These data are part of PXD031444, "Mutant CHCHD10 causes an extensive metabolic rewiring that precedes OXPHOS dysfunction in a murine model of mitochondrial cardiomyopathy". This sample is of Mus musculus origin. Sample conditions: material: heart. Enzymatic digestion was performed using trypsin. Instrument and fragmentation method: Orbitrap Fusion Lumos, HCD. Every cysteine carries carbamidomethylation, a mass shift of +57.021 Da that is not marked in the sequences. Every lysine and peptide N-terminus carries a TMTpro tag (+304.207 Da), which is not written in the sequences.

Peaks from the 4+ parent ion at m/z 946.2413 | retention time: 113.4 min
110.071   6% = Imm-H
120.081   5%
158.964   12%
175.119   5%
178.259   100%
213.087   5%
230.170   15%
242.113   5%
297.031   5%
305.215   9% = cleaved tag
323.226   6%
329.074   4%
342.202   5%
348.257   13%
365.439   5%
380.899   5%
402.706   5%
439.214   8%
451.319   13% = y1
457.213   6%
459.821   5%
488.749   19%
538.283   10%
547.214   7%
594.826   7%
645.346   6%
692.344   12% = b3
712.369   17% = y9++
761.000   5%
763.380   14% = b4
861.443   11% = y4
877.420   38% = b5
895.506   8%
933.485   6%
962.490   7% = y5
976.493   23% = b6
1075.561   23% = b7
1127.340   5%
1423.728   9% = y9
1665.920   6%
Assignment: EEEANVVLTGTVEEILNVDPVQHTYSCK
Confidence: fairly confident, 90%
Runners-up: none in contention
Mods: only the fixed ones
Monoisotopic mass: 3780.9377 Da
Mass error: -0.4 ppm
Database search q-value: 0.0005
Organism: Mus musculus